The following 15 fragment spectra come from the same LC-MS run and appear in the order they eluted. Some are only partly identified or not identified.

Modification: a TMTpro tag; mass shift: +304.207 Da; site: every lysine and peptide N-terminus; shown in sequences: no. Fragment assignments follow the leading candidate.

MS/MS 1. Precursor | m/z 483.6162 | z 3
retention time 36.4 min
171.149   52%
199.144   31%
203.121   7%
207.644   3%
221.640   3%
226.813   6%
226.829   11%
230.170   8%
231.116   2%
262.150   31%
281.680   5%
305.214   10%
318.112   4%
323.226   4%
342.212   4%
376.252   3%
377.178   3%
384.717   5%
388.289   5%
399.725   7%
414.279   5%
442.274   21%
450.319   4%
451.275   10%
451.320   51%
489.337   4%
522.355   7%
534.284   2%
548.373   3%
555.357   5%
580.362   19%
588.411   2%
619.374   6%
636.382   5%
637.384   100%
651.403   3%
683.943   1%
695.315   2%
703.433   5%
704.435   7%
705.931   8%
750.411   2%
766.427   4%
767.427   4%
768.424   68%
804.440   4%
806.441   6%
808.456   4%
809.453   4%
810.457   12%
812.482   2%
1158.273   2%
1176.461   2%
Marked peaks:
y1 451.32
y2 522.36
y3 651.40
y4 766.43
b1 442.27
b1(2+) 221.64
b2 555.36
b3(2+) 342.21
b4(2+) 399.73
a1 414.28
whole tag 305.21
Assignment: HLQDEAK (confidence 90%)

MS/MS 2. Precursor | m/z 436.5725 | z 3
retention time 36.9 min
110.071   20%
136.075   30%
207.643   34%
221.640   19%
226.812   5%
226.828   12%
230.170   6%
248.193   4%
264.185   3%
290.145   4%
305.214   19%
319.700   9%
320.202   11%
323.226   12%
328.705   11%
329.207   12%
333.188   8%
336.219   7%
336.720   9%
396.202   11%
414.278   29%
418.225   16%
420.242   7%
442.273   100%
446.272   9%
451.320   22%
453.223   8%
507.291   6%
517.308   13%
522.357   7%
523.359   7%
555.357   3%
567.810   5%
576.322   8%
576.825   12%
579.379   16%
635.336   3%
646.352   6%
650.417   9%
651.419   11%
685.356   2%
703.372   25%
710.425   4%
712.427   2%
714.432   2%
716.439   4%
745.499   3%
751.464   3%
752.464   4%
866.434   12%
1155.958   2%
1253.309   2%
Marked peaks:
y3 333.19
y4 446.27
y5 517.31
y6 646.35
y7 703.37
y8 866.43
b1 442.27
b1(2+) 221.64
b4(2+) 396.20
y7-H2O 685.36
a1 414.28
immonium H 110.07
immonium Y 136.08
whole tag 305.21
Assignment: HYGEALSAR (confidence 95%)

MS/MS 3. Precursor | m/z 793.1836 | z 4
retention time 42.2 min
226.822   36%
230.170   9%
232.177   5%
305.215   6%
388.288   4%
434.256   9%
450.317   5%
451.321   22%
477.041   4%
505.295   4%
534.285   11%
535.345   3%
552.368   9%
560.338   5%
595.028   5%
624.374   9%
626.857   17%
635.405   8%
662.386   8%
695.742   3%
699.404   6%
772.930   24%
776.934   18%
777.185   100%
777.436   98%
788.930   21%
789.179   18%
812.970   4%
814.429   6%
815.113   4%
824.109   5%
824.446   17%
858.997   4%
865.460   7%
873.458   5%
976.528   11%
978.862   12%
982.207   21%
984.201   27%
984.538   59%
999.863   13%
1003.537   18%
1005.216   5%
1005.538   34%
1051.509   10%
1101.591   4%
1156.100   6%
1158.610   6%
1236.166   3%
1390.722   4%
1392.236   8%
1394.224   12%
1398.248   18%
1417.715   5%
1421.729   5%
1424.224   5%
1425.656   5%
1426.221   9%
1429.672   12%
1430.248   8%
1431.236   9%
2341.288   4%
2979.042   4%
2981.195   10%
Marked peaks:
y1 451.32
y2 552.37
y3 699.40
y4 814.43
b1 434.26
b2 505.30
b6(2+) 626.86
b9(3+) 624.37
b10(3+) 662.39
b14(2+) 1236.17
b14(3+) 824.45
b15(3+) 873.46
y2-NH3 535.35
y3-CH4SO 635.41
y5-CH4SO 865.46
y10-CH4SO 1421.73
b5-H2O(2+) 560.34
precursor-CH4SO(4+) 777.19
precursor-NH3(4+) 788.93
whole tag 305.22
precursor-CH4SO(4+) 13C 777.44
precursor-NH3(4+) 13C 789.18
Assignment: EAAEKDKVSNQQDDM(ox)TK (confidence 98%)

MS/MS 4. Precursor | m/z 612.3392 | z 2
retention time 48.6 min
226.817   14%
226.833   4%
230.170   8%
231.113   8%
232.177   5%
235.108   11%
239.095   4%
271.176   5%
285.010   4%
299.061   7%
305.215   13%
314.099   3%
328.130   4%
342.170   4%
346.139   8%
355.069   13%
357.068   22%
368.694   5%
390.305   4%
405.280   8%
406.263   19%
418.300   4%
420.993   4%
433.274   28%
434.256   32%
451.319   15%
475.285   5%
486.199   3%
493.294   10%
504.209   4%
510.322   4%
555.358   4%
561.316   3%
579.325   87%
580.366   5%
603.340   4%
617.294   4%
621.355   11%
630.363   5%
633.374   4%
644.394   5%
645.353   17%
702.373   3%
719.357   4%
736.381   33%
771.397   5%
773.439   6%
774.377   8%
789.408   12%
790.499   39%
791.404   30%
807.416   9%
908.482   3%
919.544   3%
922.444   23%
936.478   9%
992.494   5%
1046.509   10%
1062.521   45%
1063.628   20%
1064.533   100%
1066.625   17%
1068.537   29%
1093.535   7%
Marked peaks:
y5 579.33
y7 791.40
b1 433.27
b3 645.35
b4 702.37
b5 789.41
b6 936.48
y2-NH3 271.18
y5-H2O 561.32
y7-NH3 774.38
b5-H2O 771.40
a1 405.28
a6 908.48
precursor-H2O(2+) 603.34
int(PDGSF) 504.21
int(PDGSFI) 617.29
whole tag 305.22
Assignment: QPDGSFIR (confidence 75%)

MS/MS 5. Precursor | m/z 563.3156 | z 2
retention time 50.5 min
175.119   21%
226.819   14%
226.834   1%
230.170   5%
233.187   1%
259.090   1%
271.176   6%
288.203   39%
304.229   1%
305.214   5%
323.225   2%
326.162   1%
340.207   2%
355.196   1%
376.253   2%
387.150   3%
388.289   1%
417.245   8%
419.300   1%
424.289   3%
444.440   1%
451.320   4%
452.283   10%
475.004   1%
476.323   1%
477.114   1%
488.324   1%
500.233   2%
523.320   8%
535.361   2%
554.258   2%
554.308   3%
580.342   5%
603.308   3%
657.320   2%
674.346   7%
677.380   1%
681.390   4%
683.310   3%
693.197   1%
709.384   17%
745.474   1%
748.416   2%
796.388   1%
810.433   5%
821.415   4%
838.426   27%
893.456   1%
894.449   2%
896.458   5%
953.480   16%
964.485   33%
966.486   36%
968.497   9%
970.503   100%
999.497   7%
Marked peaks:
y1 175.12
y2 288.20
y3 417.25
y5 603.31
y6 674.35
b1 452.28
b2 523.32
b3 580.34
b4 709.38
b5 838.43
y2-NH3 271.18
y6-NH3 657.32
a1 424.29
a4 681.39
a5 810.43
precursor-H2O(2+) 554.31
int(AGEE) 387.15
whole tag 305.21
Assignment: FAGEEIR (confidence 90%)

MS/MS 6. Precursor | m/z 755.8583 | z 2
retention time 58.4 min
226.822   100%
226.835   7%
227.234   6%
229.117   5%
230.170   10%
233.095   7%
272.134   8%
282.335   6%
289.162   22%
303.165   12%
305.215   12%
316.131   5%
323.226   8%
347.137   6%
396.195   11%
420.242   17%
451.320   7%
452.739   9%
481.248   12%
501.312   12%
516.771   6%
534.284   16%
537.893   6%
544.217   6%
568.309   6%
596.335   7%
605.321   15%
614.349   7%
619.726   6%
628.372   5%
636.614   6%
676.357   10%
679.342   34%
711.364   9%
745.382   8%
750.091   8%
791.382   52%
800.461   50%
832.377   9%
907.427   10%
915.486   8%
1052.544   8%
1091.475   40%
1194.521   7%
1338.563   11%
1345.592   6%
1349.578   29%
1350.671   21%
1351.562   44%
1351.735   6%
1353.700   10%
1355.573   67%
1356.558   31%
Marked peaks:
y2 289.16
y6 832.38
y8 1091.48
b1 420.24
b3 679.34
b5 907.43
y2-NH3 272.13
whole tag 305.22
Assignment: DMQPMWENR (confidence 35%)

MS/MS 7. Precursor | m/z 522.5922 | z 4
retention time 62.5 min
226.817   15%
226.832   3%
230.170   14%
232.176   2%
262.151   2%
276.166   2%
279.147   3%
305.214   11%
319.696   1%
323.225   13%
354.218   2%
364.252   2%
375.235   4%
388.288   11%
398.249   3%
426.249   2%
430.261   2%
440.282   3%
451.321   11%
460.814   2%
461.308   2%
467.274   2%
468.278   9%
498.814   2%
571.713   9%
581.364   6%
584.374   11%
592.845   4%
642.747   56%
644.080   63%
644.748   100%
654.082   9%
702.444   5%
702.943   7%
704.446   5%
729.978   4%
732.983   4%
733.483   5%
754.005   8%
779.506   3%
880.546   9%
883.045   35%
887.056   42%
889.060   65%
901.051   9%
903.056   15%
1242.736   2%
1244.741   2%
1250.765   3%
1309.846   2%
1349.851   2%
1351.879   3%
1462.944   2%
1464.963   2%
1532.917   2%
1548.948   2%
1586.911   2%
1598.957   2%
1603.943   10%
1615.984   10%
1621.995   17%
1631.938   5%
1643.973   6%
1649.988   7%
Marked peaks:
y2 262.15
y3 375.24
y5(2+) 460.81
y8(2+) 754.01
b1 468.28
b2 581.36
b5(2+) 584.37
b7(3+) 571.71
a1 440.28
whole tag 305.21
Assignment: YLGPKLKLSR (confidence 55%)

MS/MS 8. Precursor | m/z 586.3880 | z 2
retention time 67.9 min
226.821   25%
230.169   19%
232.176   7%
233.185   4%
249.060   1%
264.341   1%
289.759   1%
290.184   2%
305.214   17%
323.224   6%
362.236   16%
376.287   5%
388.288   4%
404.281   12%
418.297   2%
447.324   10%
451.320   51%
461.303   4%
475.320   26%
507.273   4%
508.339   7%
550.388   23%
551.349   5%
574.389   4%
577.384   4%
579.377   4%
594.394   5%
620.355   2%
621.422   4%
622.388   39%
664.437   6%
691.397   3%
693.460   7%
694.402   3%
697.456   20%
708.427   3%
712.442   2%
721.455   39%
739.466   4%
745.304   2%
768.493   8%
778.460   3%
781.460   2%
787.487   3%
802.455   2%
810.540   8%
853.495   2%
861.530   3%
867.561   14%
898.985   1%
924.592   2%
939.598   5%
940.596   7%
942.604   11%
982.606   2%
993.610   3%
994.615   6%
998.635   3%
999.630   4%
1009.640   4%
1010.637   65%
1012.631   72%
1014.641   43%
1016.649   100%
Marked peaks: no assignments
Assignment: no confident match

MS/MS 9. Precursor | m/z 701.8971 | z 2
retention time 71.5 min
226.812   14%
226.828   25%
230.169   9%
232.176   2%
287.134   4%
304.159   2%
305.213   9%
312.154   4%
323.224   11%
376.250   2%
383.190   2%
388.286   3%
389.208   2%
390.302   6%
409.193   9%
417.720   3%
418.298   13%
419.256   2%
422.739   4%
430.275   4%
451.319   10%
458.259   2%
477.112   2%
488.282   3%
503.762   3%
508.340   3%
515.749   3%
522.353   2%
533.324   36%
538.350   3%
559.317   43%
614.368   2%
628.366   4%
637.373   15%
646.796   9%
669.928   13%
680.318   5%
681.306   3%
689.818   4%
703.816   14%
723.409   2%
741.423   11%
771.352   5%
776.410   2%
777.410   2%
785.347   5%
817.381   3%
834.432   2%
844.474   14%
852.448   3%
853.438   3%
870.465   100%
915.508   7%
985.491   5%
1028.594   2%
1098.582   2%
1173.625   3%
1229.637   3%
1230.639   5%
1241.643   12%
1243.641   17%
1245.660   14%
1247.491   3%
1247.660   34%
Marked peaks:
y2 304.16
y4 488.28
y5 559.32
y8 870.47
y9 985.49
b1 418.30
b2 533.32
b5 844.47
b6 915.51
b7 1028.59
b9(2+) 628.37
y2-NH3 287.13
y8-H2O 852.45
y8-NH3 853.44
a1 390.30
int(DPV) 312.15
int(PVDA) 383.19
whole tag 305.21
Assignment: LDPVDALARE (confidence 95%)

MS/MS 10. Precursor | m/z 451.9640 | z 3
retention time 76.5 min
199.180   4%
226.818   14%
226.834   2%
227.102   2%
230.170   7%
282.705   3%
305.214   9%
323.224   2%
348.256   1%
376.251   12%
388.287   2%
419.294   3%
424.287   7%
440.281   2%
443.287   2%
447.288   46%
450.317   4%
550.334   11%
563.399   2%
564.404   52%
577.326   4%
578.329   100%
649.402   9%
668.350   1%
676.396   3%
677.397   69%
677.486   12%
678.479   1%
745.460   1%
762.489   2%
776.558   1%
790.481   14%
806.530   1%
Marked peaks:
y2 564.40
y2(2+) 282.71
y3 677.49
y4 776.56
b1 376.25
b2 447.29
b3 578.33
b4 677.40
b5 790.48
a1 348.26
a2 419.29
a3 550.33
a4 649.40
a5 762.49
whole tag 305.21
Assignment: AAMVLLK (confidence 85%)

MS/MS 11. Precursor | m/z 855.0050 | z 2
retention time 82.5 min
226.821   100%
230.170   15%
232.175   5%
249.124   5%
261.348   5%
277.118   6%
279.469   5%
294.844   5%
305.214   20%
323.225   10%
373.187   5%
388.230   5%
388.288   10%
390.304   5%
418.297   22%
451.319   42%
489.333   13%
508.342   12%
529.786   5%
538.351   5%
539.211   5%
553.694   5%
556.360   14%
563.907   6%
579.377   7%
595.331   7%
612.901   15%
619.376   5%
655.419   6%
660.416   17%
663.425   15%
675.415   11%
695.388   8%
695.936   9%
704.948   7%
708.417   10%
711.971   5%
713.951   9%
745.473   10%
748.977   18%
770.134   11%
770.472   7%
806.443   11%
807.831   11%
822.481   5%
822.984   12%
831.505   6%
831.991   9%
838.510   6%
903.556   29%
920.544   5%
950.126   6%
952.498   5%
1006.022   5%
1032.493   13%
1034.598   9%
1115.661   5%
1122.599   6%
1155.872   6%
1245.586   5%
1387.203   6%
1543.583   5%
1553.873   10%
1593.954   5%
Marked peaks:
y1 451.32
y2 508.34
y6 903.56
y7 1034.60
b1 418.30
b2 489.33
b3 675.42
b4 806.44
a1 390.30
whole tag 305.21
Assignment: IAWMPQGLGK (confidence 75%)

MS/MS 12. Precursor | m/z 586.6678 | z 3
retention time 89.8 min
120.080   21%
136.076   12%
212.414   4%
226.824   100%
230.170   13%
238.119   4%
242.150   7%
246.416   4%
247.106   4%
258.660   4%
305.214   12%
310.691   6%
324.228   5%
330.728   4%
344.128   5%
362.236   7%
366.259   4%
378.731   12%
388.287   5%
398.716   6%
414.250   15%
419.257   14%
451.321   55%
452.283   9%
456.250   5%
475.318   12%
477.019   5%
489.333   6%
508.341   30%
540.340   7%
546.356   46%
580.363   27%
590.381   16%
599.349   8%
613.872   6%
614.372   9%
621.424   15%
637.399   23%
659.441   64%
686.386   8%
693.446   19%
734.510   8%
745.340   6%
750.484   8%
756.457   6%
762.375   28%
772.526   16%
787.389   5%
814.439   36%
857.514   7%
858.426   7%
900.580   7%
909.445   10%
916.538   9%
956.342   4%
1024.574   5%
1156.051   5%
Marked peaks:
y1 451.32
y2 637.40
y3 750.48
b1 419.26
b4 762.38
b5 909.45
y2-NH3(2+) 310.69
int(PMD) 344.13
immonium F 120.08
whole tag 305.21
Assignment: NPMDFVLWK (confidence 95%)

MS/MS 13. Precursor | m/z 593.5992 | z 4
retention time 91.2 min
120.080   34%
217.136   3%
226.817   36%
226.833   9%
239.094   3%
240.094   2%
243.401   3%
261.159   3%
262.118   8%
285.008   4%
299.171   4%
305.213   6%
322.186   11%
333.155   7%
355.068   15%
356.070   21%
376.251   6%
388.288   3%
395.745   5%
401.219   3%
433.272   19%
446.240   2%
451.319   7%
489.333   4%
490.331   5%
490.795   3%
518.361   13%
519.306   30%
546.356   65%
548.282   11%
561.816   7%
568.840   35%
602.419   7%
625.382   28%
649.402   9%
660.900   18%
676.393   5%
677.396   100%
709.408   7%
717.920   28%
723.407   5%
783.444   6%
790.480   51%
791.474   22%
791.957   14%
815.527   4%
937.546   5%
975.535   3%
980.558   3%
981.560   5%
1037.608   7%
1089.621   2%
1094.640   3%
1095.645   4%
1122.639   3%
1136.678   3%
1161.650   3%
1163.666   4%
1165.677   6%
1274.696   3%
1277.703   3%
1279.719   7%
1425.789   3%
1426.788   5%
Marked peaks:
y2 322.19
y4 548.28
y5(2+) 490.80
y6 1037.61
y6(2+) 519.31
y7 1136.68
y7(2+) 568.84
y8(2+) 625.38
y9(2+) 660.90
y10(2+) 717.92
b1 376.25
b2 433.27
b3 546.36
b4 677.40
b5 790.48
b6 937.55
y10-NH3(2+) 709.41
a3 518.36
a4 649.40
int(LF) 261.16
int(FN) 262.12
int(NAL) 299.17
int(FNA) 333.16
int(LFNA) 446.24
int(GK) 490.33
immonium F 120.08
whole tag 305.21
Assignment: AGLMLFNALVGKPEFR (confidence 99%)

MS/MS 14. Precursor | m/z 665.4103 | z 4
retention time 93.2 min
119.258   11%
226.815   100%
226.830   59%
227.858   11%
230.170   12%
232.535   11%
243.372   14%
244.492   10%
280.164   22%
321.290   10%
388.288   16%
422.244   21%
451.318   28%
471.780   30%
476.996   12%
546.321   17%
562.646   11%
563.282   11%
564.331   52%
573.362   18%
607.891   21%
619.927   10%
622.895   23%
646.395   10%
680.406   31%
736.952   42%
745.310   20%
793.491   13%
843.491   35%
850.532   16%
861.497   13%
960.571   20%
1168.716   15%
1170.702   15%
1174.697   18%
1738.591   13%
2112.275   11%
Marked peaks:
y1 451.32
y4(2+) 573.36
y5(2+) 622.90
y6(2+) 680.41
y7(2+) 736.95
y8(2+) 793.49
b3 564.33
b6 861.50
b7 960.57
b3-H2O 546.32
b6-H2O 843.49
b9-H2O 1168.72
Assignment: TGTPLSVLIIDVDKFK (confidence 99%)

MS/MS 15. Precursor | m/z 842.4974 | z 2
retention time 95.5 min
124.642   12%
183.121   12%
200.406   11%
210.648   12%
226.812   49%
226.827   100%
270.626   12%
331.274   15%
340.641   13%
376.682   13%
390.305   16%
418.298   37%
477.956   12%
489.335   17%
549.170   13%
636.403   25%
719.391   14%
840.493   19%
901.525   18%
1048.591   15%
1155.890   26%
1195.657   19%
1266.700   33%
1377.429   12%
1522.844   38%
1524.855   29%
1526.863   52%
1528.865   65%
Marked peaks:
y9 901.53
y10 1048.59
y11 1195.66
y12 1266.70
b1 418.30
b2 489.34
b3 636.40
b5 840.49
a1 390.31
Assignment: LAFFGPFIGAIAR (confidence 60%); alternatively LAFFGPFIGALAR (confidence 30%)
Leucine and isoleucine cannot be told apart here.

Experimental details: Protein cleavage by trypsin. For these measurements the instrument was Orbitrap Fusion Lumos.